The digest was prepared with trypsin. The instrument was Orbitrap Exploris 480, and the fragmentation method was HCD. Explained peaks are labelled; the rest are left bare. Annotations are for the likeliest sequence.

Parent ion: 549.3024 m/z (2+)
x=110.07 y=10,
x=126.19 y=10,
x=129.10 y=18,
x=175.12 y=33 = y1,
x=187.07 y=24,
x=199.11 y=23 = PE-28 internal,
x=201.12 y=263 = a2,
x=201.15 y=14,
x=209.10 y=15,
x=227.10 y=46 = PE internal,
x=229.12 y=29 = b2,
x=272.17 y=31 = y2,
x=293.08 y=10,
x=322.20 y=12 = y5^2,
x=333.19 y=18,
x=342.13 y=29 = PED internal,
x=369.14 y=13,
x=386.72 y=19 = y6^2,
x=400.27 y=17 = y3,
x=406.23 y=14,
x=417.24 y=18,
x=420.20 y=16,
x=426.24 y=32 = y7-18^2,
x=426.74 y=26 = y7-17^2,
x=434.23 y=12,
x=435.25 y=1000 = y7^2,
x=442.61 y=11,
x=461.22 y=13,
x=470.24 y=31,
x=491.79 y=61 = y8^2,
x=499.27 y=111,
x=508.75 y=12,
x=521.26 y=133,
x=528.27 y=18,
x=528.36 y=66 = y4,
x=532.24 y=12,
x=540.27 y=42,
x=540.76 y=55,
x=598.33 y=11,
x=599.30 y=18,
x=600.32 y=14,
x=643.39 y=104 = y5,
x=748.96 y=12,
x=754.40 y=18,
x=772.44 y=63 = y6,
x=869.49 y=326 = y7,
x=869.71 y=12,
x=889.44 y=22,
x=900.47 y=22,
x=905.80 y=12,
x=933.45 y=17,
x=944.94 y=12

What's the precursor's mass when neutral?
The m/z less the proton mass (1.00728), all multiplied by 2, is 1096.590 Da.

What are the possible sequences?
1) DIPEDKKPR - 99%

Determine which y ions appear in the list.
y1, y2, y3, y4, y5, y6, y7 and y8.

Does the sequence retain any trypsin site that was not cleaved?
Yes, 1; the enzyme did not cut after K6.